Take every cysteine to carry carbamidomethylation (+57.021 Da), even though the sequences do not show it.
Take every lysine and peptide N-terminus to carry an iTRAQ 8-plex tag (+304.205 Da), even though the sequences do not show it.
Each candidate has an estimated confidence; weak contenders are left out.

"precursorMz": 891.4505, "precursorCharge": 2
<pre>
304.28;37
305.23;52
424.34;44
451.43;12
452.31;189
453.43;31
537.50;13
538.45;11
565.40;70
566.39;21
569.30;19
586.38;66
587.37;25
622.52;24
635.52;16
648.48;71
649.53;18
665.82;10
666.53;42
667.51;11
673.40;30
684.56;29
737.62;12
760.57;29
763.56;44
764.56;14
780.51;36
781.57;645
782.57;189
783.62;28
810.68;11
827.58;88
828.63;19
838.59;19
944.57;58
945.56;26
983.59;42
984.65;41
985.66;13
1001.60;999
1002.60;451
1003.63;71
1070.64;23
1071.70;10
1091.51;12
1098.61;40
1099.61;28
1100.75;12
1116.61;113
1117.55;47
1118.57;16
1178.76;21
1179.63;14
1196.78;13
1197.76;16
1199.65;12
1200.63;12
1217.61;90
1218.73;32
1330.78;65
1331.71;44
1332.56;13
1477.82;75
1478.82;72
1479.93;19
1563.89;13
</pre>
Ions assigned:
  304.28 y2
  452.31 b1
  453.43 b1 isotope
  537.50 a2
  565.40 b2
  566.39 b2 isotope
  586.38 y5
  587.37 y5 isotope
  648.48 b3-H2O
  649.53 b3-H2O isotope
  666.53 b3
  667.51 b3 isotope
  673.40 y6
  760.57 y7
  763.56 b4-H2O
  781.57 b4
  782.57 b4 isotope
  838.59 b5
  944.57 y9
  945.56 y9 isotope
  983.59 y10-H2O
  1001.60 y10
  1002.60 y10 isotope
  1098.61 y11-H2O
  1116.61 y11
  1117.55 y11 isotope
  1178.76 b9-H2O
  1217.61 y12
  1218.73 y12 isotope
  1330.78 y13
  1331.71 y13 isotope
  1478.82 b12
  1479.93 b12 isotope
Top candidate: FLTN(deam)GPSSSPGQER
Assignment confidence: 99%
Elemental formula: C69[13C]7H120N21[15N]O27 | Calculated monoisotopic mass: 1780.8898 Da | Precursor error: -1.9 ppm | Bonds covered: 9 of 13 | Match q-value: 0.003 | Protein: Myosin heavy chain 14 (Myh14, A0A8I6A9A3) | Precursor neutral mass: 1780.886 Da | Residues whose order the peaks leave open: P6-S7, P10-Q12, E13-R14

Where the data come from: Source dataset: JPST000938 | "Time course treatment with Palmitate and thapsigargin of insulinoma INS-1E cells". Source organism: Rattus rattus. Sample conditions: material: INS-1E insulinoma cells; strain: INS-1E. The protease used was trypsin. Tandem mass spectra were obtained on LTQ Orbitrap Velos by means of CID fragmentation. Fragments were measured at unit resolution, so match them within 0.5 m/z.